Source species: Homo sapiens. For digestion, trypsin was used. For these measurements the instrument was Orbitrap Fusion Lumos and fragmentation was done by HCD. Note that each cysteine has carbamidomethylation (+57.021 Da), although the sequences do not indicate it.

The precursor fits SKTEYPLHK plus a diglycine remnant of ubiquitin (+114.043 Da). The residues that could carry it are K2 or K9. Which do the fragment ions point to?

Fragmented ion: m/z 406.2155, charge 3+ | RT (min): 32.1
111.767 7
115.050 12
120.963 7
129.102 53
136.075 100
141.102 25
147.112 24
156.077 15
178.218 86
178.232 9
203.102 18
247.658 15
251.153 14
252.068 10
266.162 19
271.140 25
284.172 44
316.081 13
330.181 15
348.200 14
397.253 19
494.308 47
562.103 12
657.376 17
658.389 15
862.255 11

It is K2, and not K9, that fits y1 at 147.112, y2 at 284.172 and y4 at 494.308. The position is K2, as in SK[+114.0429]TEYPLHK.

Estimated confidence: 0.99
Identified fragments: {"y1-H2O": 129.102, "Imm-Y": 136.075, "y1": 147.112, "y4++": 247.658, "y2-H2O": 266.162, "y2": 284.172, "b2": 330.181, "internal PLH": 348.200, "y3": 397.253, "y4": 494.308, "y5": 657.376}